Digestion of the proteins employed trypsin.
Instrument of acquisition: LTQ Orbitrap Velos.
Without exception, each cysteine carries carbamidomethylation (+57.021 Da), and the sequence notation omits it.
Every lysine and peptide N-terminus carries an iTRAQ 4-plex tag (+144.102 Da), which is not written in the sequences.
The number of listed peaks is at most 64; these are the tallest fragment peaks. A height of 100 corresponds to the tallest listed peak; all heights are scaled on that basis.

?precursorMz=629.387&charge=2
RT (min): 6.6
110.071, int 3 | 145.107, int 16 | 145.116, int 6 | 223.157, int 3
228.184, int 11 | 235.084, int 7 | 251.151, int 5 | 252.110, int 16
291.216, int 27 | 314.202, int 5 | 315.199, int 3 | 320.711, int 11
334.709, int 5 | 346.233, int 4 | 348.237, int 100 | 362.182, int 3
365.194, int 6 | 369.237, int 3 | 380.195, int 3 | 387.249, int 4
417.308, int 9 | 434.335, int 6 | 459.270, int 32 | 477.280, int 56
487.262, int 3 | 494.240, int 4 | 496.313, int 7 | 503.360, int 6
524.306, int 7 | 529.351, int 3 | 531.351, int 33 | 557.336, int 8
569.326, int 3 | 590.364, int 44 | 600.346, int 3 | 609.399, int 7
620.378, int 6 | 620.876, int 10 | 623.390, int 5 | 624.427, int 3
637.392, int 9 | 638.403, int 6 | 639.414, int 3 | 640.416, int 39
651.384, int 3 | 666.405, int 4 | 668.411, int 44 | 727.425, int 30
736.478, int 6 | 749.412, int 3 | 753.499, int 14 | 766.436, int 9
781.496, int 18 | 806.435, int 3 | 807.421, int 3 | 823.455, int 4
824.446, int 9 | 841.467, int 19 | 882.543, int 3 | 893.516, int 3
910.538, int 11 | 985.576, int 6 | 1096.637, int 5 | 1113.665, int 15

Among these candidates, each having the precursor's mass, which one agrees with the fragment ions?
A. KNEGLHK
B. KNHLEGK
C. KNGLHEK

B, namely KNHLEGK.

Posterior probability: 0.99
Explained peaks:
110.071,imm H
145.107,intact tag
223.157,internal HL-CO
251.151,internal HL
252.110,internal NH
291.216,y1
348.237,y2
362.182,internal HLE-H2O
365.194,internal NHL
380.195,internal HLE
417.308,b1
459.270,y3-H2O
477.280,y3
494.240,internal NHLE
503.360,a2
531.351,b2
590.364,y4
620.378,p-H2O++
620.876,p-NH3++
640.416,a3
651.384,b3-NH3
668.411,b3
727.425,y5
753.499,a4
781.496,b4
823.455,y6-H2O
824.446,y6-NH3
841.467,y6
882.543,a5
893.516,b5-NH3
910.538,b5